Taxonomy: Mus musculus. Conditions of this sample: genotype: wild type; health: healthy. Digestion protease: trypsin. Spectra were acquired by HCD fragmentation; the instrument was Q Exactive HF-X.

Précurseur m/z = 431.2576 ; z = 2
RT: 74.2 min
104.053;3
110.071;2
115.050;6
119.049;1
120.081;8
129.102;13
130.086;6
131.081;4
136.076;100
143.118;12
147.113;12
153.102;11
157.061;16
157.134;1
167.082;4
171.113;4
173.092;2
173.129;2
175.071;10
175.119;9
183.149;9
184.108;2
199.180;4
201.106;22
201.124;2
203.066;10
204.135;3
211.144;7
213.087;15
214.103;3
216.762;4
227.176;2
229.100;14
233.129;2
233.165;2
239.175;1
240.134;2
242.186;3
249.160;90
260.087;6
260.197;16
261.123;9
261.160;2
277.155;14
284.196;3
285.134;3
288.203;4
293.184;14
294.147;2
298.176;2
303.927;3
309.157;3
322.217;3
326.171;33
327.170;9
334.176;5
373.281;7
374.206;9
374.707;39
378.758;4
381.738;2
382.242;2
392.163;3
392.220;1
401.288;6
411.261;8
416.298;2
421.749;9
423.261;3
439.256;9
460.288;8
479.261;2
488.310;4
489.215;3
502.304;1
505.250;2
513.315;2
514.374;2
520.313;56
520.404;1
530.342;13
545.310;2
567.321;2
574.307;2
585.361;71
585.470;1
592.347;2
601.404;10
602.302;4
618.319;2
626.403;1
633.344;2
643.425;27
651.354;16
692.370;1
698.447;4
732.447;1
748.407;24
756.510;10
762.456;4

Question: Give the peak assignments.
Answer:
ion	m/z
y1 +K	147.113
y2 +I	260.197
y3 +I	373.281
y4 +D	488.310
y5 +P	585.361
y5²⁺	293.184
y6 +L	698.447
b2 +YL	277.155
b3 +P	374.206
y1-H2O	129.102
y1-NH3	130.086
y2-H2O	242.186
a2	249.160
int LPD	326.171
int LPDI	439.256
Y immonium	136.076

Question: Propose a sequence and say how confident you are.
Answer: YLPDIIK, probability 99%
Likely interfering peptide: SDGIYIINLKR [z=3] - y1 175.119, b2 203.066, b3 260.087, y3 416.298, y4 530.342, y5 643.425, y6 756.510